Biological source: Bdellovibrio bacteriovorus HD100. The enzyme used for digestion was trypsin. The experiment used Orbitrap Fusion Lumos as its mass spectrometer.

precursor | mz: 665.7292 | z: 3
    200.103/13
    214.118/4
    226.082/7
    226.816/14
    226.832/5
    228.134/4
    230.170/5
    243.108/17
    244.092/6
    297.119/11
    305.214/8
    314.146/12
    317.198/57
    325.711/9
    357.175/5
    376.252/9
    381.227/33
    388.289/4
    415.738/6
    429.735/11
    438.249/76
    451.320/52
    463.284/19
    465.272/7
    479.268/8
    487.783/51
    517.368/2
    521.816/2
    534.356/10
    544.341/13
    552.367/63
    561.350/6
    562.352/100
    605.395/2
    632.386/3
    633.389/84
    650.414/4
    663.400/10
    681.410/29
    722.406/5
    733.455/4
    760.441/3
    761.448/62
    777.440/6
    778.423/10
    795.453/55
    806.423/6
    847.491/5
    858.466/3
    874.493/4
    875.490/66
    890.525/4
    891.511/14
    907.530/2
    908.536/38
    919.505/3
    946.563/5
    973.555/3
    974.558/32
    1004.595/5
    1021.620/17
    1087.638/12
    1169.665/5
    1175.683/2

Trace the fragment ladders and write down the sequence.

Precursor m/z = 665.7292, charge = 3+, neutral mass = 1994.166 Da.

y ions: C-terminus first, starting mass water plus a proton (19.018):
y1 451.320: +432.302 = K(+304.21)
y2 552.367: +101.047 = T
y3 681.410: +129.043 = E
y4 795.453: +114.043 = N
y5 908.536: +113.083 = L/I
y6 1021.620: +113.084 = L/I
Subtract the last y ion from the whole peptide (MH+): 973.55 = an unassigned stretch

b series, N-terminal residue first, counted from a proton (1.007):
b1 376.252: +375.245 = A with the terminal +304.21
b2 463.284: +87.032 = S
b3 562.352: +99.068 = V
b4 633.389: +71.037 = A
b5 761.448: +128.059 = Q
b6 875.490: +114.042 = N
b7 974.558: +99.068 = V
b8 1087.638: +113.080 = L/I

Assigned peptide (+304.21)-ASVAQNVILNETK(+304.21), theoretical mass 1994.166 Da. The masses do not tell L from I, so that choice is not read from the ladders.

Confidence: 0.99
Ions assigned: y1 (451.32) | y2 (552.37) | y3 (681.41) | y4 (795.45) | y5 (908.54) | y6 (1021.62) | b1 (376.25) | b2 (463.28) | b3 (562.35) | b4 (633.39) | b5 (761.45) | b6 (875.49) | b7 (974.56) | b8 (1087.64) | y3-H2O (663.40) | y4-H2O (777.44) | y4-NH3 (778.42) | y5-H2O (890.53) | y5-NH3 (891.51) | y6-NH3 (1004.60) | b3-H2O (544.34) | b6-NH3 (858.47) | a3 (534.36) | a4 (605.40) | a5 (733.46) | a6 (847.49) | a7 (946.56) | int AQ (200.10) | int NV (214.12) | int NE-H2O (226.08) | int LN (228.13) | int QN (243.11) | int NE (244.09) | int AQN (314.15) | int LNE (357.18) | tag ion (305.21)